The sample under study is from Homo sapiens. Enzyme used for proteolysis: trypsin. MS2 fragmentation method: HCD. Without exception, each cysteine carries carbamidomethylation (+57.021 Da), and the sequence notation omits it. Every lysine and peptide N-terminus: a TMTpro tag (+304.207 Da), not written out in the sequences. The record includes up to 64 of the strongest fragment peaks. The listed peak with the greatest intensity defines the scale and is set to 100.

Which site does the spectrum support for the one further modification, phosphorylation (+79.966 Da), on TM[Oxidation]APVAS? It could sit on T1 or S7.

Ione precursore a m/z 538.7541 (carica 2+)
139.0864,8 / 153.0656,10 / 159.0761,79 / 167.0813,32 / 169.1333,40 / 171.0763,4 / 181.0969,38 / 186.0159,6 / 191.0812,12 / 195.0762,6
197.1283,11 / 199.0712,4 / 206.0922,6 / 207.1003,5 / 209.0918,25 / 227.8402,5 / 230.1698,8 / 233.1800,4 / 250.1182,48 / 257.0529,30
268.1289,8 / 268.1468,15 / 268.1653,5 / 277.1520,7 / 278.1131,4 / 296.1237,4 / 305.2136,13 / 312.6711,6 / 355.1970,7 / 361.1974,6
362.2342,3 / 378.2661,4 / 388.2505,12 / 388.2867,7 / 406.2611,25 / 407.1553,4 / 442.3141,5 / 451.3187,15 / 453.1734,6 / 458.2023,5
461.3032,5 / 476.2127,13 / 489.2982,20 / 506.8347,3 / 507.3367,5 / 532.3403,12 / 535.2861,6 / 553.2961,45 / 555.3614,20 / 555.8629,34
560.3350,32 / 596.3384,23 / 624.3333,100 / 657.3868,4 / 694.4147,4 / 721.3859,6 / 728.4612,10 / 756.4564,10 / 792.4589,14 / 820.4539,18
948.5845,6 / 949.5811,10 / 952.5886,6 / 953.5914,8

Modified at S7: TM[Oxidation]APVAS[Phospho]. Placement on S7 fits y2 at 257.0529, b2 at 553.2961 and b3 at 624.3333; placement on T1 does not.

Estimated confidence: 0.99
Assigned peaks:
186.0159,y1
257.0529,y2
453.1734,y4
406.2611,b1
553.2961,b2
624.3333,b3
721.3859,b4
820.4539,b5
159.0761,y2-H3PO4
355.1970,y4-H3PO4
489.2982,b2-CH4SO
535.2861,b2-H2O
560.3350,b3-CH4SO
657.3868,b4-CH4SO
756.4564,b5-CH4SO
378.2661,a1
596.3384,a3
792.4589,a5
268.1653,APV internal
305.2136,cleaved tag